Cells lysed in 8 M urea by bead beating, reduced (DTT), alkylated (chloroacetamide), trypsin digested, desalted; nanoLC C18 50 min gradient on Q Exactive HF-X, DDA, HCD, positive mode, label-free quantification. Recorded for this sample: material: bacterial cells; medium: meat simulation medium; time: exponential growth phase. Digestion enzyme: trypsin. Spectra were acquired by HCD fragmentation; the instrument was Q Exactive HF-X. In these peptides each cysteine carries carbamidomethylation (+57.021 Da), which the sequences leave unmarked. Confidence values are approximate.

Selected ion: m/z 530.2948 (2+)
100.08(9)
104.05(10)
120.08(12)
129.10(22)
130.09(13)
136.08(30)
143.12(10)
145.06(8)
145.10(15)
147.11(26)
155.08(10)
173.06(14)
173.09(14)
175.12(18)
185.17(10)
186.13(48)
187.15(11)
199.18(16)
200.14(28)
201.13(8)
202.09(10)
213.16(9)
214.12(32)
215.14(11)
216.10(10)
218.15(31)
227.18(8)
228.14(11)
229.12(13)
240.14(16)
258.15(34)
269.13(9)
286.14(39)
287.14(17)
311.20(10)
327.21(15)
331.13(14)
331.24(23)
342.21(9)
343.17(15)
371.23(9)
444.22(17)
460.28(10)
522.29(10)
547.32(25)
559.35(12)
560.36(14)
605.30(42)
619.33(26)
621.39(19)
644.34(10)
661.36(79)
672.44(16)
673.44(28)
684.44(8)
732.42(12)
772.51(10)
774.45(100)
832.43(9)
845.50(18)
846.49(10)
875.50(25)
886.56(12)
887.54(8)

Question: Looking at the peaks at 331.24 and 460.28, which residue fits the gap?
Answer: The observed gap, 129.04, agrees with the residue mass of glutamate (E), 129.04.

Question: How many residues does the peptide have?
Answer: A total of 10 residues.

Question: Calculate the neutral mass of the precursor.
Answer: In daltons, 1058.575, from (m/z − 1.00728) × 2.

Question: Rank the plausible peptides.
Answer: N[+0.9840]GILNSEIAK
Confidence: very strong, 98%

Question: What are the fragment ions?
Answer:
y1: 147.11
y2: 218.15
y3: 331.24
y4: 460.28
y5: 547.32
y6: 661.36
y7: 774.45
b2: 173.06
b3: 286.14
y1-H2O: 129.10
y1-NH3: 130.09
y2-H2O: 200.14
y2-NH3: 201.13
y6-NH3: 644.34
a2: 145.06
a3: 258.15
internal-NSE: 331.13
internal-LNSE: 444.22

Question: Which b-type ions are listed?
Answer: b2 and b3.

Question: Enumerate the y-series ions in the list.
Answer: y1, y2, y3, y4, y5, y6 and y7.